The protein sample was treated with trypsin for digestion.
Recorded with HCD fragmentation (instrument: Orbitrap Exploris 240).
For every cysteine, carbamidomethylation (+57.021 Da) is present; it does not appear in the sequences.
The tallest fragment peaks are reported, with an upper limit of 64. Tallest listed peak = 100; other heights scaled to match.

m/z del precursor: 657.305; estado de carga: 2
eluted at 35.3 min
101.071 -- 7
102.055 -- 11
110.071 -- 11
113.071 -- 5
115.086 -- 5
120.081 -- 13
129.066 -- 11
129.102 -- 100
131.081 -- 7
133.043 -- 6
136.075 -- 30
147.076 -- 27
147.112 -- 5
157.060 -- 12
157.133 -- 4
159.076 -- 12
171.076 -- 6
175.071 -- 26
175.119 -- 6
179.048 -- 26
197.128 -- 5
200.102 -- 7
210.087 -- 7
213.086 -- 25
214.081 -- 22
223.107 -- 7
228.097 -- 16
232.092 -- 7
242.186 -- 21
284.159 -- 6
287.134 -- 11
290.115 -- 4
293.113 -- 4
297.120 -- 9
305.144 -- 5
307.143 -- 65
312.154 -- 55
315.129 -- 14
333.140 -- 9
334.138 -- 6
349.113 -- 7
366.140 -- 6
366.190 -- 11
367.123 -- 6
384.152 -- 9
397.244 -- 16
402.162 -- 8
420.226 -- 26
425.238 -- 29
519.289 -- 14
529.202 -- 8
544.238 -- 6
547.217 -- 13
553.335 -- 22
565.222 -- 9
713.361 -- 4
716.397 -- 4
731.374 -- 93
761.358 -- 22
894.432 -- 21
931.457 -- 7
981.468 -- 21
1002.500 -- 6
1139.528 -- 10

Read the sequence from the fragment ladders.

Converting the precursor at m/z 657.305 (2+) to neutral mass gives 1312.595 Da.

Reading the y ions from the C-terminus, with water plus a proton (19.018) as the start:
y1 179.048: +160.030 = C(+57.02)
y2 307.143: +128.095 = K
y3 420.226: +113.083 = L/I
y4 519.289: +99.063 = V
y6 731.374: +212.085 = a mass that would fit D + P
y7 894.432: +163.058 = Y
y8 981.468: +87.036 = S
y10 1139.528: +158.060 = a mass that would fit A + S, or G + T
Subtract the last y ion from the whole peptide (MH+): 174.07 = maybe S + S

From the N-terminus, the b series, with one proton (1.007) as its origin:
b2 175.071: +174.064 = maybe S + S
b3 232.092: +57.021 = G
b4 333.140: +101.048 = T

Together the steps give {174.064}GTSY{212.085}VLKC, with each open stretch written as its mass. Read L as L or I.

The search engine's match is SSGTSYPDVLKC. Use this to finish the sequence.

174.064 Da is SS, whose residues add up to 174.064.
212.085 Da is PD, whose residues add up to 212.080.
Peptide mass: 1312.597 Da (calculated).

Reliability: confident
Explained peaks:
131.081 → int. GT-28
133.043 → immonium C(cam)
136.075 → immonium Y
147.076 → a2
157.060 → b2-18
159.076 → int. GT
175.071 → b2
179.048 → y1
213.086 → int. PD
214.081 → b3-18
232.092 → b3
242.186 → int. LK
290.115 → y2-17
305.144 → a4
307.143 → y2
312.154 → int. PDV
315.129 → b4-18
333.140 → b4
366.190 → y6^2
402.162 → b5-18
420.226 → y3
425.238 → int. PDVL
519.289 → y4
553.335 → int. PDVLK
565.222 → b6-18
713.361 → y6-18
731.374 → y6
894.432 → y7
981.468 → y8
1139.528 → y10